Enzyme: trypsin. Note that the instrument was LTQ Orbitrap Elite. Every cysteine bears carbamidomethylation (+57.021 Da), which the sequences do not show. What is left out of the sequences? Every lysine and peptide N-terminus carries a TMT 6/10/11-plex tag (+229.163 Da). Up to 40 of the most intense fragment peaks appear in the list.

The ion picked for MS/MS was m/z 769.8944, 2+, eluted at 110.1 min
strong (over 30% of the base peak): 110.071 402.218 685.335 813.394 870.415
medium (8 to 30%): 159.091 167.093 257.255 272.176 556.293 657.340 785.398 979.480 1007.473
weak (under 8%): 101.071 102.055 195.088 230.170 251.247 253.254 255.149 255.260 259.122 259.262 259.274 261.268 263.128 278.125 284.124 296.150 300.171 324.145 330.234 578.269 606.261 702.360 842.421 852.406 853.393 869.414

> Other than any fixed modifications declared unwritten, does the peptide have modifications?
Modifications to report: none.

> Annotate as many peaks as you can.
402.22 b2, 556.29 b4, 685.34 b5, 813.39 b6, 870.42 b7, 1007.47 b8, 102.06 y1-H2O, 852.41 b7-H2O, 853.39 b7-NH3, 657.34 a5, 785.40 a6, 842.42 a7, 979.48 a8, 167.09 internal-GH-CO, 195.09 internal-GH, 272.18 internal-WI-CO, 284.12 internal-PGE, 296.15 internal-HW-CO, 300.17 internal-WI, 324.15 internal-HW, 606.26 internal-PGEQGH, 101.07 immonium Q, 110.07 immonium H, 159.09 immonium W, 230.17 whole tag

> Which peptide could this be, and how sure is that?
1. GDPGEQGHWIIT, 98%